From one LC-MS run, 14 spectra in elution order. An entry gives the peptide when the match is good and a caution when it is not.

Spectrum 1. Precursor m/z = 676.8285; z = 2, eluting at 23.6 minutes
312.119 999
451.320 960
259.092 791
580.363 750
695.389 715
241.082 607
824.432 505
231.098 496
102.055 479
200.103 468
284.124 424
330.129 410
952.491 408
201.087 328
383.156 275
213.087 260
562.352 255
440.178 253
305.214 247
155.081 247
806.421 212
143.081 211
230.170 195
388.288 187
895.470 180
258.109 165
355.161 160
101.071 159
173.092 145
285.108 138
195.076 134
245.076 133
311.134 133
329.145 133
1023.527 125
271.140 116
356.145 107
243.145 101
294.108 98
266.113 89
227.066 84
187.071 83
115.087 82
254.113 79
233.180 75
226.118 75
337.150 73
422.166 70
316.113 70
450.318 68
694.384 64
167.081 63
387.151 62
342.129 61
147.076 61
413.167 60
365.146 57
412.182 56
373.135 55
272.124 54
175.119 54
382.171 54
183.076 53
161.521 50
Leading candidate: EEAAGAEDEK[+304.2071] (99%)
Interpreted peaks: 312.119 (b(3)-H2O) | 451.320 (y(1)) | 259.092 (b(2)) | 580.363 (y(2)) | 695.389 (y(3)) | 241.082 (b(2)-H2O) | 824.432 (y(4)) | 231.098 (a(2)) | 102.055 (a(1)) | 200.103 (AAG internal) | 330.129 (b(3)) | 952.491 (y(6)) | 201.087 (EA internal) | 383.156 (b(4)-H2O) | 562.352 (y(2)-H2O) | 440.178 (b(5)-H2O) | 305.214 (intact tag) | 806.421 (y(4)-H2O) | 143.081 (AA internal) | 895.470 (y(5)) | 258.109 (GAE internal) | 173.092 (EA-CO internal) | 245.076 (ED internal) | 329.145 (EAAG internal) | 1023.527 (y(7)) | 271.140 (AAGA internal) | 227.066 (ED-H2O internal) | 115.087 (AA-CO internal) | 254.113 (EAA-H2O internal) | 316.113 (AED internal) | 373.135 (GAED internal) | 272.124 (EAA internal) | 183.076 (EA-H2O internal)

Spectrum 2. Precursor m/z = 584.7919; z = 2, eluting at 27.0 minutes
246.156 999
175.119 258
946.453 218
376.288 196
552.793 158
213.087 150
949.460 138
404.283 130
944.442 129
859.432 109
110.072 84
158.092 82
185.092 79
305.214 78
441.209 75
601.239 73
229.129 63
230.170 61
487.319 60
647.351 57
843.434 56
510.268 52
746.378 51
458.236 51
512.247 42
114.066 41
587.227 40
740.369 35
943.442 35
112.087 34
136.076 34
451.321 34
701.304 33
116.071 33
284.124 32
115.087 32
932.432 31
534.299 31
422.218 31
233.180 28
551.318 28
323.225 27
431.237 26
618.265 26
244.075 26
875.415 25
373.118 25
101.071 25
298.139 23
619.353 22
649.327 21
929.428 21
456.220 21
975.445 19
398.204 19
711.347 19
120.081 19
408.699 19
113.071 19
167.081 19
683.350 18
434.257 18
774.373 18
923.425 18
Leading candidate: [+304.2071]-VM[+15.9949]C[+57.0215]PDAR (98%)
Cleavage: one end was not made by the enzyme
Interpreted peaks: 246.156 (y(2)) | 175.119 (y(1)) | 376.288 (a(1)) | 552.793 (precursor-CH4SO^2+) | 213.087 (PD internal) | 404.283 (b(1)) | 859.432 (b(5)-CH4SO) | 158.092 (y(1)-NH3) | 185.092 (PD-CO internal) | 305.214 (intact tag) | 441.209 (y(4)-NH3) | 601.239 (y(5)-NH3) | 229.129 (y(2)-NH3) | 487.319 (b(2)-CH4SO) | 647.351 (b(3)-CH4SO) | 458.236 (y(4)) | 112.087 (imm R-NH3) | 701.304 (y(6)-CH4SO) | 284.124 (PDA internal) | 551.318 (b(2)) | 618.265 (y(5)) | 373.118 (C[+57.0215]PD internal) | 711.347 (b(3)) | 683.350 (a(3)) | 923.425 (b(5))

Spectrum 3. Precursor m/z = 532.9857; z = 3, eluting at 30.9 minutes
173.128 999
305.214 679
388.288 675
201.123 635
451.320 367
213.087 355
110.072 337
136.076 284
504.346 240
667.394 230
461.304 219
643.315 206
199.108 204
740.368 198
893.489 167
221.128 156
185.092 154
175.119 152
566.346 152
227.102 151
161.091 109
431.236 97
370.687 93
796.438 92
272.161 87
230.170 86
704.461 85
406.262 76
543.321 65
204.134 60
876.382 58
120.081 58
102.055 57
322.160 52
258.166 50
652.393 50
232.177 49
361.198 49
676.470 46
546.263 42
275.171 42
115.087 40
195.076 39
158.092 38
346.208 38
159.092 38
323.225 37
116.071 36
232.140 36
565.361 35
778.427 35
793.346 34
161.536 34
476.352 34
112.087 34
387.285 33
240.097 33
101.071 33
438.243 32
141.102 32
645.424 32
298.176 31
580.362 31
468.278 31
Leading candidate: SLAK[+304.2071]PETDK[+304.2071] (99%)
Interpreted peaks: 173.128 (a(2)) | 305.214 (intact tag) | 201.123 (b(2)) | 451.320 (y(1)) | 667.394 (y(3)) | 893.489 (y(5)) | 566.346 (y(2)) | 796.438 (y(4)) | 272.161 (b(3)) | 704.461 (b(4)) | 102.055 (imm E) | 676.470 (a(4)) | 778.427 (y(4)-H2O) | 438.243 (y(5)-H2O^2+)

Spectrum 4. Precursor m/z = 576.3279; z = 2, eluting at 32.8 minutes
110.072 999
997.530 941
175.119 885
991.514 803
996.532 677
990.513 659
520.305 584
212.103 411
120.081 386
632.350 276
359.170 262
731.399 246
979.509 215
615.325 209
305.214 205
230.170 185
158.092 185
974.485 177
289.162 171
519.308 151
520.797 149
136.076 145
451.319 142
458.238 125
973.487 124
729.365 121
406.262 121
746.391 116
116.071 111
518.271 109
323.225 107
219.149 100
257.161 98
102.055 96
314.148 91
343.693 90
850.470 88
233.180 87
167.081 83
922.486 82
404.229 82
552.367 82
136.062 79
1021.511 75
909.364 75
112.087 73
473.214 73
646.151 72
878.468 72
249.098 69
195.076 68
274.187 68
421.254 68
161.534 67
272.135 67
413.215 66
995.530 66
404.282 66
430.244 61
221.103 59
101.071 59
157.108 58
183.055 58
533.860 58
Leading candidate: [+304.2071]-TNPNFVR (98%)
Cleavage: one end was not made by the enzyme
Interpreted peaks: 175.119 (y(1)) | 520.305 (b(2)) | 120.081 (imm F) | 632.350 (y(5)) | 359.170 (PNF internal) | 731.399 (b(4)) | 615.325 (y(5)-NH3) | 305.214 (intact tag) | 158.092 (y(1)-NH3) | 458.238 (PNFV internal) | 729.365 (y(6)-NH3) | 406.262 (b(1)) | 746.391 (y(6)) | 518.271 (y(4)-NH3) | 257.161 (y(2)-NH3) | 850.470 (a(5)) | 404.229 (y(3)-NH3) | 112.087 (imm R-NH3) | 473.214 (NPNF internal) | 878.468 (b(5)) | 274.187 (y(2)) | 421.254 (y(3)) | 157.108 (y(1)-H2O)

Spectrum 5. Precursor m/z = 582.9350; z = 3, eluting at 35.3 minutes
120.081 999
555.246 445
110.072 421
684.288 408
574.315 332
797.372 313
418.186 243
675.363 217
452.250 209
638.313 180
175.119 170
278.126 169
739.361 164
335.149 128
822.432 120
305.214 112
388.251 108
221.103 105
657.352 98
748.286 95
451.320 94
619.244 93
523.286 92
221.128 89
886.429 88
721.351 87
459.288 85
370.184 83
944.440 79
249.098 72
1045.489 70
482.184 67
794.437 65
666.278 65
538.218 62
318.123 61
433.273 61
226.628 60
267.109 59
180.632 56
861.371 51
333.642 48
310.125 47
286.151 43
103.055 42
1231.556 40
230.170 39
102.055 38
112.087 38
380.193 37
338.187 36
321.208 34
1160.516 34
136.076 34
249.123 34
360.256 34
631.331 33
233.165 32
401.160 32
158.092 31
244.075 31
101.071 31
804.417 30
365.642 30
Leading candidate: no confident match

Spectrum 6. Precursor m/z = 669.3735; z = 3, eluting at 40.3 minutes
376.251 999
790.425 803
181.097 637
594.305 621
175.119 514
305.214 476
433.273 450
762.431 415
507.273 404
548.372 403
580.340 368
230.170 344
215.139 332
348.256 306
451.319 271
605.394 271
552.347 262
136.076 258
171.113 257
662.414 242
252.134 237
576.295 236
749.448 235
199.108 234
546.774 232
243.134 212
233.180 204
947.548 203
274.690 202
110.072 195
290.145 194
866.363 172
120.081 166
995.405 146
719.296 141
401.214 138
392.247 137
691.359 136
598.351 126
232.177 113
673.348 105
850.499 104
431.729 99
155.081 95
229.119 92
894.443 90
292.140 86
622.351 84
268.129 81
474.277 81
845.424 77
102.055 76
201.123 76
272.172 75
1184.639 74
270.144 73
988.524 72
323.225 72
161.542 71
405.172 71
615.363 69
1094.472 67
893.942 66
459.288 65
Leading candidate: [+304.2071]-SDSPVPTAPTSGGPK[+304.2071] (99%)
Interpreted peaks: 790.425 (b(5)) | 594.305 (b(3)) | 305.214 (intact tag) | 762.431 (a(5)) | 507.273 (b(2)) | 548.372 (y(2)) | 451.319 (y(1)) | 605.394 (y(3)) | 662.414 (y(4)) | 252.134 (PTA-H2O internal) | 576.295 (b(3)-H2O) | 749.448 (y(5)) | 947.548 (y(7)) | 274.690 (y(2)^2+) | 392.247 (b(1)) | 691.359 (b(4)) | 673.348 (b(4)-H2O) | 850.499 (y(6)) | 474.277 (y(7)^2+) | 270.144 (PTA internal) | 988.524 (b(7))

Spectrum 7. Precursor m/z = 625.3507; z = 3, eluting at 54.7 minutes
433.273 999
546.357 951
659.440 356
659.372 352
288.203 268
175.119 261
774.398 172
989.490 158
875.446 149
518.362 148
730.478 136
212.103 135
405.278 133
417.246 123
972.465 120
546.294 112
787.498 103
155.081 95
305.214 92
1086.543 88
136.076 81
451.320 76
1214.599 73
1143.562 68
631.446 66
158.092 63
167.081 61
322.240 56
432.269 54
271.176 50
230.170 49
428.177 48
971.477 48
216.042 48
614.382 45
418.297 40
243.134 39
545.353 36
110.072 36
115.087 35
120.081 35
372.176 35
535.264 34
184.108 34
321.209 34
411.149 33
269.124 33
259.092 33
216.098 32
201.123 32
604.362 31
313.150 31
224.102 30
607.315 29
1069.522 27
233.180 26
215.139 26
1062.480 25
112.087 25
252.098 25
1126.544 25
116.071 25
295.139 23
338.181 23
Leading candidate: [+304.2071]-QLLAGPNTDLEELR with an M+1 precursor (99%)
Interpreted peaks: 433.273 (b(1)) | 546.357 (b(2)) | 659.440 (b(3)) | 659.372 (y(5)) | 288.203 (y(2)) | 175.119 (y(1)) | 774.398 (y(6)) | 989.490 (y(8)) | 875.446 (y(7)) | 518.362 (a(2)) | 730.478 (b(4)) | 212.103 (PN internal) | 405.278 (a(1)) | 417.246 (y(3)) | 972.465 (y(8)-NH3) | 787.498 (b(5)) | 155.081 (GP internal) | 305.214 (intact tag) | 1086.543 (y(9)) | 1214.599 (y(11)) | 1143.562 (y(10)) | 631.446 (a(3)) | 158.092 (y(1)-NH3) | 271.176 (y(2)-NH3) | 428.177 (PNTD internal) | 971.477 (y(8)-H2O) | 243.134 (LE internal) | 372.176 (LEE internal) | 535.264 (y(9)-NH3^2+) | 184.108 (PN-CO internal) | 269.124 (GPN internal) | 259.092 (EE internal) | 216.098 (NT internal) | 313.150 (PNT internal) | 1069.522 (y(9)-NH3) | 215.139 (LE-CO internal) | 112.087 (imm R-NH3) | 1126.544 (y(10)-NH3) | 295.139 (PNT-H2O internal)

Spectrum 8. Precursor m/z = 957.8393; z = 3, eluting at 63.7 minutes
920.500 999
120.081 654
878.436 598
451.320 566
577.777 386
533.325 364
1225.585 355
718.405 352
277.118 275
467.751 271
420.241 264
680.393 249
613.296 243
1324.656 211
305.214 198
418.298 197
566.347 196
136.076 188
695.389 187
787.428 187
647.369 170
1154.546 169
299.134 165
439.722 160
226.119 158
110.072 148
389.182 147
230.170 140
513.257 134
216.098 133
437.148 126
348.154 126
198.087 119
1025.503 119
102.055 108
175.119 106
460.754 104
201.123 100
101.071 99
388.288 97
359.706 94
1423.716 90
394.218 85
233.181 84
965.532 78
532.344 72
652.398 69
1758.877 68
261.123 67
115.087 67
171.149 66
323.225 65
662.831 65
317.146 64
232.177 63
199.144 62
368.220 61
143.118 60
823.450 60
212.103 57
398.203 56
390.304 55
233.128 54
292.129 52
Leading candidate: [+304.2071]-IN[+0.9840]NAC[+57.0215]FEAVVVTNTIPQEDK[+304.2071] (85%); or [+304.2071]-INN[+0.9840]AC[+57.0215]FEAVVVTNTIPQEDK[+304.2071] (15%)
Positional isomers that this scan does not fully resolve.
Interpreted peaks for the first candidate: 920.500 (y(5)) | 120.081 (imm F) | 878.436 (b(5)) | 451.320 (y(1)) | 533.325 (b(2)) | 1225.585 (b(8)) | 718.405 (b(4)) | 277.118 (FE internal) | 1324.656 (b(9)) | 305.214 (intact tag) | 418.298 (b(1)) | 566.347 (y(2)) | 695.389 (y(3)) | 647.369 (b(3)) | 1154.546 (b(7)) | 299.134 (TNT-H2O internal) | 226.119 (PQ internal) | 216.098 (TN internal) | 437.148 (C[+57.0215]FE internal) | 348.154 (FEA internal) | 198.087 (TN-H2O internal) | 1025.503 (b(6)) | 102.055 (imm E) | 460.754 (y(5)^2+) | 201.123 (VT internal) | 101.071 (imm Q) | 1423.716 (b(10)) | 171.149 (VV-CO internal) | 317.146 (TNT internal) | 199.144 (VV internal) | 823.450 (y(4)) | 390.304 (a(1))

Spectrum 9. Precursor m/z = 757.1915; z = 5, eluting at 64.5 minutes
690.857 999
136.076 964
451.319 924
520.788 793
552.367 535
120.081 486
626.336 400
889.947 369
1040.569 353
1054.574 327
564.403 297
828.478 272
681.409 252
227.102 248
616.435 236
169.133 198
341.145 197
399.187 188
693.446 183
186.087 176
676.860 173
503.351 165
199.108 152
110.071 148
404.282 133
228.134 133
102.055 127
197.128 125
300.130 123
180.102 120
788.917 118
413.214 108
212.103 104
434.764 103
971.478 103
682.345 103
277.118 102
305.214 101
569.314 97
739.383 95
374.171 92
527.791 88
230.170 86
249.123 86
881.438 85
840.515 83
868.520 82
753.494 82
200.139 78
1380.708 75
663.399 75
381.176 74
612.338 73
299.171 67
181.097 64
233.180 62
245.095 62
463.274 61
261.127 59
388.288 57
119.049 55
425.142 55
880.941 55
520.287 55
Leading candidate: [+304.2071]-VVLHDGDPNEPVSDYINANIIM[+15.9949]PEFETK[+304.2071] with an M+1 precursor (98%)
Interpreted peaks: 690.857 (b(10)^2+) | 136.076 (imm Y) | 451.319 (y(1)) | 520.788 (b(7)^2+) | 552.367 (y(2)) | 120.081 (imm F) | 626.336 (b(9)^2+) | 889.947 (b(14)^2+) | 1040.569 (b(7)) | 1054.574 (y(6)) | 828.478 (y(4)) | 681.409 (y(3)) | 227.102 (EP internal) | 616.435 (b(3)) | 169.133 (PV-CO internal) | 341.145 (PNE internal) | 399.187 (PVSD internal) | 186.087 (NA internal) | 503.351 (b(2)) | 199.108 (EP-CO internal) | 110.071 (imm H) | 404.282 (b(1)) | 228.134 (IN internal) | 102.055 (imm E) | 197.128 (PV internal) | 300.130 (NAN internal) | 788.917 (b(12)^2+) | 413.214 (INAN internal) | 212.103 (PN internal) | 434.764 (b(5)^2+) | 971.478 (b(15)^2+) | 682.345 (b(10)-NH3^2+) | 277.118 (EF internal) | 305.214 (intact tag) | 569.314 (b(8)^2+) | 739.383 (b(11)^2+) | 374.171 (PEF internal) | 527.791 (y(6)^2+) | 249.123 (EF-CO internal) | 881.438 (b(14)-NH3^2+) | 868.520 (b(5)) | 753.494 (b(4)) | 200.139 (IN-CO internal) | 1380.708 (b(10)) | 663.399 (y(3)-H2O) | 299.171 (INA internal) | 245.095 (M[+15.9949]P internal) | 463.274 (b(6)^2+) | 261.127 (IM[+15.9949] internal) | 425.142 (HDGD internal) | 880.941 (b(14)-H2O^2+)

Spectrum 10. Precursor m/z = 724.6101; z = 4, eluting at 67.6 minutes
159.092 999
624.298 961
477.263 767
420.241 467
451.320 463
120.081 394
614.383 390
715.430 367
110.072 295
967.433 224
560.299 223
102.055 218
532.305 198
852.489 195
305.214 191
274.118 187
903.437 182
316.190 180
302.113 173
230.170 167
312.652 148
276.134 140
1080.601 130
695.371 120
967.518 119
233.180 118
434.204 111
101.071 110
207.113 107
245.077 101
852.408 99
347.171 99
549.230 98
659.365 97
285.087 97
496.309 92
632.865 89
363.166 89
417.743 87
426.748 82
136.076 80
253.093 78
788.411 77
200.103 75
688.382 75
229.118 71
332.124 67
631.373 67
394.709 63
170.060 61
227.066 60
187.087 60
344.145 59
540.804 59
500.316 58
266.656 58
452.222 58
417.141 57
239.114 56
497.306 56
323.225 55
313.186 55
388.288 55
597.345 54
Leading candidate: [+304.2071]-N[+0.9840]GM[+15.9949]VEDWDSFQAILDHTYK[+304.2071] with an M+1 precursor (90%)
Interpreted peaks: 159.092 (imm W) | 624.298 (b(3)) | 477.263 (b(2)) | 420.241 (b(1)) | 451.320 (y(1)) | 120.081 (imm F) | 614.383 (y(2)) | 715.430 (y(3)) | 110.072 (imm H) | 967.433 (b(6)) | 560.299 (b(3)-CH4SO) | 102.055 (imm E) | 852.489 (y(4)) | 305.214 (intact tag) | 274.118 (DW-CO internal) | 903.437 (b(6)-CH4SO) | 302.113 (DW internal) | 276.134 (FQ internal) | 1080.601 (y(6)) | 967.518 (y(5)) | 434.204 (SFQA internal) | 101.071 (imm Q) | 245.077 (ED internal) | 852.408 (b(5)) | 347.171 (FQA internal) | 659.365 (b(4)-CH4SO) | 632.865 (y(8)^2+) | 363.166 (SFQ internal) | 417.743 (y(4)-H2O^2+) | 426.748 (y(4)^2+) | 136.076 (imm Y) | 253.093 (DH internal) | 788.411 (b(5)-CH4SO) | 200.103 (QA internal) | 688.382 (y(9)-NH3^2+) | 229.118 (VE internal) | 227.066 (ED-H2O internal) | 344.145 (VED internal) | 540.804 (y(6)^2+) | 417.141 (DWD internal) | 239.114 (HT internal) | 313.186 (QAI internal) | 597.345 (y(7)^2+)

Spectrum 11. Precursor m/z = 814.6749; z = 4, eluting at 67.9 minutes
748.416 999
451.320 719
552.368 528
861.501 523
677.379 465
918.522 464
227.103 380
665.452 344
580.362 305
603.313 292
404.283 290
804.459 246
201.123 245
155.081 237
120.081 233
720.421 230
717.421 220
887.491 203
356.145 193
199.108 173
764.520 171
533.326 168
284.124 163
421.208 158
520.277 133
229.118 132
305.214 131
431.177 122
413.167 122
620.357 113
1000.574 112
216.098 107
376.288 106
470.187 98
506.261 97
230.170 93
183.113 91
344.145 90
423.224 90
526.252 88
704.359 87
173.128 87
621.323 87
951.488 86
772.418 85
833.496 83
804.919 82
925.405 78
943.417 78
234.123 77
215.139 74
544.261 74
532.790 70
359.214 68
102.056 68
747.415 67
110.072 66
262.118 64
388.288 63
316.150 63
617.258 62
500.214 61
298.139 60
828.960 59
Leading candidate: [+304.2071]-VESGALGPEENFLSLDDILM[+15.9949]SHEK[+304.2071] with an M+1 precursor (99%)
Interpreted peaks: 748.416 (b(5)) | 451.320 (y(1)) | 861.501 (b(6)) | 677.379 (b(4)) | 918.522 (b(7)) | 227.103 (PE internal) | 580.362 (y(2)) | 404.283 (b(1)) | 804.459 (y(4)) | 201.123 (LS internal) | 155.081 (GP internal) | 120.081 (imm F) | 720.421 (a(5)) | 717.421 (y(3)) | 887.491 (y(5)-CH4SO) | 356.145 (PEE internal) | 199.108 (PE-CO internal) | 533.326 (b(2)) | 284.124 (GPE internal) | 229.118 (LD internal) | 305.214 (intact tag) | 431.177 (SLDD internal) | 413.167 (GPEE internal) | 620.357 (b(3)) | 1000.574 (y(6)-CH4SO) | 216.098 (SGA internal) | 376.288 (a(1)) | 470.187 (PEEN internal) | 183.113 (LS-H2O internal) | 344.145 (LDD internal) | 704.359 (y(9)^2+) | 173.128 (LS-CO internal) | 951.488 (y(5)) | 234.123 (NF-CO internal) | 532.790 (y(6)^2+) | 359.214 (y(3)^2+) | 102.056 (imm E) | 110.072 (imm H) | 262.118 (NF internal) | 316.150 (SLD internal) | 617.258 (PEENF internal) | 298.139 (SLD-H2O internal)

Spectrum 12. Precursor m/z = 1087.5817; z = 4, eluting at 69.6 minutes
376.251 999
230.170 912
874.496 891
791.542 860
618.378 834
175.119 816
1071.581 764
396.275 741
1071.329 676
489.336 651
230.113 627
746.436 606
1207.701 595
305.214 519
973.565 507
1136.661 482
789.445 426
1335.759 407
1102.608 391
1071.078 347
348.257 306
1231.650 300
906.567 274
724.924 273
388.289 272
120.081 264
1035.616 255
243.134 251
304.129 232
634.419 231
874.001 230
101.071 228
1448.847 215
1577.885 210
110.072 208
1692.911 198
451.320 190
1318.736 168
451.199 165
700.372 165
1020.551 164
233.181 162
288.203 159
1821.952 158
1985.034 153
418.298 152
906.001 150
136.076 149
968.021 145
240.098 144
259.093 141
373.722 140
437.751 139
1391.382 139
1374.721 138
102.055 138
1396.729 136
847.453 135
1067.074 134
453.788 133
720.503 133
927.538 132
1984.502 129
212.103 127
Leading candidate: [+304.2071]-ALEQQVEEM[+15.9949]K[+304.2071]TQLEELEDELQATEDAK[+304.2071]LR with an M+2 precursor (99%)
Interpreted peaks: 376.251 (b(1)) | 874.496 (b(5)) | 791.542 (y(4)) | 618.378 (b(3)) | 175.119 (y(1)) | 1071.581 (precursor-CH4SO^4+ 2nd isotope) | 396.275 (y(4)^2+) | 1071.329 (precursor-CH4SO^4+ isotope) | 489.336 (b(2)) | 230.113 (TQ internal) | 746.436 (b(4)) | 1207.701 (y(8)) | 305.214 (intact tag) | 973.565 (b(6)) | 1136.661 (y(7)) | 789.445 (y(11)^2+) | 1335.759 (y(9)) | 1102.608 (b(7)) | 1071.078 (precursor-CH4SO^4+) | 348.257 (a(1)) | 1231.650 (b(8)) | 906.567 (y(5)) | 724.924 (y(10)^2+) | 1035.616 (y(6)) | 243.134 (LE internal) | 101.071 (imm Q) | 1448.847 (y(10)) | 1577.885 (y(11)) | 1692.911 (y(12)) | 1318.736 (y(9)-NH3) | 1020.551 (b(12)^2+) | 288.203 (y(2)) | 1821.952 (y(13)) | 906.001 (b(10)^2+) | 968.021 (y(14)^2+) | 259.093 (EE internal) | 102.055 (imm E) | 453.788 (y(5)^2+) | 720.503 (y(3)) | 212.103 (TQ-H2O internal)

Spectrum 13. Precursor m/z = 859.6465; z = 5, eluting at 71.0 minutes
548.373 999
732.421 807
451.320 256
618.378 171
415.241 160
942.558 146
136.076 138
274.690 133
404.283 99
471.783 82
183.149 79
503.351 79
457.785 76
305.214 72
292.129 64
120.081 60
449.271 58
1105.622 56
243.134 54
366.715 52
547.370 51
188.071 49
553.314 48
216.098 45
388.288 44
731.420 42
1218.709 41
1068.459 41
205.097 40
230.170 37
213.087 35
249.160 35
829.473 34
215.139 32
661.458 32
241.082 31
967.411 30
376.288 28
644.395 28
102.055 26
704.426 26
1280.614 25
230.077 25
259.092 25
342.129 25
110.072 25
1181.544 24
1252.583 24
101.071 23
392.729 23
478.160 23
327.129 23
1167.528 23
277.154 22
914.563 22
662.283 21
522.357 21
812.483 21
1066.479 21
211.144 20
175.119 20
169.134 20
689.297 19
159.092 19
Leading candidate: [+304.2071]-VVDNPIYLSDM[+15.9949]GAALTGAESHELQDVLEETNIPK[+304.2071] with an M+1 precursor (85%)
Interpreted peaks: 548.373 (y(2)) | 732.421 (b(4)) | 451.320 (y(1)) | 618.378 (b(3)) | 942.558 (b(6)) | 136.076 (imm Y) | 274.690 (y(2)^2+) | 404.283 (b(1)) | 183.149 (PI-CO internal) | 503.351 (b(2)) | 305.214 (intact tag) | 1105.622 (b(7)) | 243.134 (EL internal) | 216.098 (TN internal) | 1218.709 (b(8)) | 249.160 (IY-CO internal) | 829.473 (b(5)) | 215.139 (LT internal) | 661.458 (y(3)) | 241.082 (EE-H2O internal) | 376.288 (a(1)) | 102.055 (imm E) | 704.426 (a(4)) | 230.077 (DN internal) | 259.092 (EE internal) | 110.072 (imm H) | 101.071 (imm Q) | 327.129 (DNP internal) | 277.154 (IY internal) | 914.563 (a(6)) | 211.144 (PI internal)

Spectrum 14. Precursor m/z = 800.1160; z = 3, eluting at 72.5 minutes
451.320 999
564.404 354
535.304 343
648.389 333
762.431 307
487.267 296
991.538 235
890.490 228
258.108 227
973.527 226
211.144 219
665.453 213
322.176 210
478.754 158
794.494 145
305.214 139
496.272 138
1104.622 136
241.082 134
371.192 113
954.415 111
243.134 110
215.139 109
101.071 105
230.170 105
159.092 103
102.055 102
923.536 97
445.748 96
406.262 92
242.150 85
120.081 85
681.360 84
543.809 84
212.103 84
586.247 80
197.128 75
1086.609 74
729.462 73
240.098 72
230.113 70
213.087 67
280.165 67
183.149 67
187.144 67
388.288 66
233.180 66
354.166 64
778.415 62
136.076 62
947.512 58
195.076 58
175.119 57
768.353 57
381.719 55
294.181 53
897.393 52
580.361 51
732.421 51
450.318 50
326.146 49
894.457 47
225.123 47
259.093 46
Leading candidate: [+304.2071]-TELNQTIQELEETLK[+304.2071] with an M+1 precursor (99%)
Interpreted peaks: 451.320 (y(1)) | 564.404 (y(2)) | 535.304 (b(2)) | 648.389 (b(3)) | 762.431 (b(4)) | 991.538 (b(6)) | 890.490 (b(5)) | 258.108 (QE internal) | 973.527 (b(6)-H2O) | 665.453 (y(3)) | 794.494 (y(4)) | 305.214 (intact tag) | 1104.622 (b(7)) | 241.082 (EE-H2O internal) | 371.192 (IQE internal) | 243.134 (EL internal) | 215.139 (TI internal) | 101.071 (imm Q) | 102.055 (imm E) | 923.536 (y(5)) | 406.262 (b(1)) | 242.150 (IQ internal) | 212.103 (QT-H2O internal) | 197.128 (TI-H2O internal) | 1086.609 (b(7)-H2O) | 240.098 (QE-H2O internal) | 230.113 (QT internal) | 187.144 (TI-CO internal) | 225.123 (EL-H2O internal) | 259.093 (EE internal)

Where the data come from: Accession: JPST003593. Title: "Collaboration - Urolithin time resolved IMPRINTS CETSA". The material is from Homo sapiens. Time-resolved IMPRINTS-CETSA was used to profile changes in protein thermal stability and abundance in HEK293 cells treated with urolithin. Cells from three biological replicates treated with DMSO or urolithin for 30 min, 2 h, 6 h and 12 h were heated and multiplexed with TMT16 labels, and each multiplex was fractionated before LC-MS. Sample conditions: strain: HEK293; material: cells; fraction: 8. The protease used was trypsin. Data were collected with HCD fragmentation on Q Exactive.